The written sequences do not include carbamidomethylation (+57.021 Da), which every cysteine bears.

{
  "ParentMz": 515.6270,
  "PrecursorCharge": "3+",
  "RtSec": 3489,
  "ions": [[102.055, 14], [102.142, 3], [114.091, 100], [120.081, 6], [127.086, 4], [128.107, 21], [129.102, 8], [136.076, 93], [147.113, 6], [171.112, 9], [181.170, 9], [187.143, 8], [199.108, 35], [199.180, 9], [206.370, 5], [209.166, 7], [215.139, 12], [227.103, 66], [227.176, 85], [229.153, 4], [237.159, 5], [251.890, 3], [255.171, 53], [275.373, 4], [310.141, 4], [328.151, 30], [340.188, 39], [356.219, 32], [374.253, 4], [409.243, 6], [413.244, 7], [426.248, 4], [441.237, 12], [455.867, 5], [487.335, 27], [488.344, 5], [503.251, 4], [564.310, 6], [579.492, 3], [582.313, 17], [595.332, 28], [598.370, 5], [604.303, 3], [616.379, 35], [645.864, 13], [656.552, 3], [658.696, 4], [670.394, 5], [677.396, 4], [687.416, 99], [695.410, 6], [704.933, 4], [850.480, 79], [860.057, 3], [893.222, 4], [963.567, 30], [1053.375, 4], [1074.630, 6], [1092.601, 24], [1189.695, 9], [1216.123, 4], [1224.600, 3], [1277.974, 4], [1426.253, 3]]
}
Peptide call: (+42.01)-VLTPELYAELRAK [secure]
Elemental formula: C71H117N17O21 | Calculated monoisotopic mass: 1543.8610 Da | Precursor error: -1.2 ppm | Matched intensity: 86% | Bond coverage: 10 of 12 | Order taken from the database: V1-L2, R11-A12
Annotation:
102.055 Imm-E
114.091 a1+
129.102 y1-H2O+
136.076 Imm-Y
147.113 y1+
171.112 int(TP-CO)
187.143 int(LT-CO)
199.108 int(TP)
215.139 int(LT)
227.103 int(PE)
227.176 a2+
237.159 b2-H2O+
255.171 b2+
310.141 int(TPE-H2O)
328.151 int(TPE)
340.188 int(PEL)
356.219 b3+
374.253 y3+
441.237 int(LTPE)
487.335 y4+
503.251 int(PELY)
564.310 b5-H2O+
582.313 b5+
595.332 y10++
598.370 y5-H2O+
616.379 y5+
645.864 y11++
670.394 y6-NH3+
677.396 b6-H2O+
687.416 y6+
695.410 b6+
850.480 y7+
963.567 y8+
1092.601 y9+

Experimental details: Sample origin: Homo sapiens. Cleavage enzyme: trypsin. For these spectra the fragmentation method was HCD.